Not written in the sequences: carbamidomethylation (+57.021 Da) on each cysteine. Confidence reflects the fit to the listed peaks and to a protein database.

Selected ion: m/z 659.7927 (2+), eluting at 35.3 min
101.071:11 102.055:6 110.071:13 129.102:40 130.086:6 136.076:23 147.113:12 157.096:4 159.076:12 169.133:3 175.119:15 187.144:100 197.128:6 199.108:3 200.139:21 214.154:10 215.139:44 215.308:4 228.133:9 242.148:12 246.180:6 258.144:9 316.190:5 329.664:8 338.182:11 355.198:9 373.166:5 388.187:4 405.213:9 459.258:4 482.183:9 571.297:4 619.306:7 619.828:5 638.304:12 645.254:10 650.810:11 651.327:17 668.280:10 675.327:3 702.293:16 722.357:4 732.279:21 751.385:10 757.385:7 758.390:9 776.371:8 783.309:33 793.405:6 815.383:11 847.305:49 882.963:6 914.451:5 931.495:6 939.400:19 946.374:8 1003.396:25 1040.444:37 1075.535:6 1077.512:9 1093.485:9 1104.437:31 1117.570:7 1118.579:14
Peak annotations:
  175.119 y1 +R
  482.183 y3 +CM(+15.99)
  645.254 y4 +Y
  732.279 y5 +S
  847.305 y6 +D
  946.374 y7 +V
  1003.396 y8 +G
  1104.437 y9 +T
  215.139 b2 +TL
  316.190 b3 +T
  668.280 y5-CH4SO
  783.309 y6-CH4SO
  939.400 y8-CH4SO
  1040.444 y9-CH4SO
  197.128 b2-H2O
  355.198 b4-H2O
  187.144 a2
  129.102 int GV-CO
  157.096 int GV
  159.076 int TG
  258.144 int TGV
  136.076 imm. Y
Candidate peptides:
#1 TLTGVDSYCM(+15.99)R	secure
PTMs: oxidation on M10
Calculated mass: 1317.5693 Da
Mass error: +1.2 ppm
Cleavages seen: 8 of 10
Species: Nasonia vitripennis
Order not shown by the fragments: T1-L2, C9-M10
Likely also present: QLYVLGHDAM(+15.99)R (2+), giving b2 242.148, b3 405.213, y6 702.293, y7 815.383, y8 914.451, y9 1077.512

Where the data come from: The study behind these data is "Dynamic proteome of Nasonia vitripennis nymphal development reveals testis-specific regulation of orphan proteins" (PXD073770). The sample analysed here came from Nasonia vitripennis. Digestion: trypsin. Recorded on Q Exactive HF.